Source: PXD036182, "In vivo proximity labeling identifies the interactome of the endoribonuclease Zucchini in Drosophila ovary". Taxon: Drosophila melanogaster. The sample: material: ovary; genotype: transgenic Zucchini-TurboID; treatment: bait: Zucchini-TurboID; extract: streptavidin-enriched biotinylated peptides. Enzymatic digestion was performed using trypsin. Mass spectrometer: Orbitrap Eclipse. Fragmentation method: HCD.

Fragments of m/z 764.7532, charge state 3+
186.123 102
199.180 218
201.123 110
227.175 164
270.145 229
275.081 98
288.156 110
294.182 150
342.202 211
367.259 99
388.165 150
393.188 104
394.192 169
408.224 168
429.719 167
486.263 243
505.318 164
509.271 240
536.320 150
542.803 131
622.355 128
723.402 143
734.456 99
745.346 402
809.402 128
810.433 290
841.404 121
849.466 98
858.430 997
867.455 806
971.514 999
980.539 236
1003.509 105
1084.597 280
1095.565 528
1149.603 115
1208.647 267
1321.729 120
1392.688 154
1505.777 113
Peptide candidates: {"[Carbamidomethyl]-SAKAASGDLIIIDLGSTLTNFK": 0.45, "SAK[Carbamidomethyl]AASGDLIIIDLGSTLTNFK": 0.15}
Measured neutral mass: 2291.238 Da
Matched peaks, taking the likeliest candidate: 294.182 y2, 408.224 y3, 509.271 y4, 622.355 y5, 723.402 y6, 810.433 y7, 867.455 y8, 980.539 y9, 1095.565 y10, 1208.647 y11, 1321.729 y12, 486.263 b5, 745.346 b8, 858.430 b9, 429.719 b9++, 971.514 b10, 1084.597 b11, 542.803 b11++, 841.404 b9-NH3, 199.180 int(LI-CO), 227.175 int(LI), 342.202 int(DLI)